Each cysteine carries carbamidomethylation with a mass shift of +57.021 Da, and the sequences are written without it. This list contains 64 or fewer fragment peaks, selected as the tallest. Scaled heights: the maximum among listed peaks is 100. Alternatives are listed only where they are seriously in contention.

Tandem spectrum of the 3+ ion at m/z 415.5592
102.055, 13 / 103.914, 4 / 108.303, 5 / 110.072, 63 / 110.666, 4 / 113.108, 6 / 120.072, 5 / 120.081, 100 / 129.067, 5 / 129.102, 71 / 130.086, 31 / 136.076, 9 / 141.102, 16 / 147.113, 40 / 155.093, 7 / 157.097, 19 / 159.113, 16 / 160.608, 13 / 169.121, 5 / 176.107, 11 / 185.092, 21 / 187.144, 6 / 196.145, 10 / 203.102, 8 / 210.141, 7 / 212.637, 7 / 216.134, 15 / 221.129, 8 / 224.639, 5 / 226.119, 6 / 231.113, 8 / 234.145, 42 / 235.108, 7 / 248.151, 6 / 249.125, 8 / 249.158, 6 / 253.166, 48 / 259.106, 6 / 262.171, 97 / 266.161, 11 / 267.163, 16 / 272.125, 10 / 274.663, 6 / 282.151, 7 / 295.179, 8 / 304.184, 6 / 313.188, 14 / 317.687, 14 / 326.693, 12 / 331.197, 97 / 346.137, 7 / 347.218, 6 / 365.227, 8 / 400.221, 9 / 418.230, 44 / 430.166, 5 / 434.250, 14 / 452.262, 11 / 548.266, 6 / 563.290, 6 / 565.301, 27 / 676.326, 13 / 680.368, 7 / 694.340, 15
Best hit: HKVSVEFSPSK
Confidence: 99%
Precursor error: -0.3 ppm | Backbone bonds with an ion: 9 of 10 | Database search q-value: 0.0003 | Order taken from the database: H1-K2
Annotated peaks: 120.081 (imm(F)), 331.197 (y3), 129.102 (y1-H2O), 110.072 (imm(H)), 418.230 (y4), 234.145 (y2), 147.113 (y1), 130.086 (y1-NH3), 565.301 (y5), 185.092 (int(SP)), 157.097 (y3-H2O 2+), 267.163 (b5-H2O 2+), 694.340 (y6), 216.134 (y2-H2O), 434.250 (b4-H2O), 313.188 (y3-H2O), 676.326 (y6-H2O), 102.055 (imm(E)), 266.161 (b2), 452.262 (b4), 272.125 (int(SPS)), 400.221 (y4-H2O), 365.227 (b3), 235.108 (int(FS)), 680.368 (b6), 347.218 (b3-H2O), 248.151 (b2-H2O), 548.266 (y5-NH3)

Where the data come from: The analysed material came from Salmo salar. Experimental condition: material: blood serum. Digestion was done with trypsin. Precursors were fragmented using HCD; instrument: Q Exactive.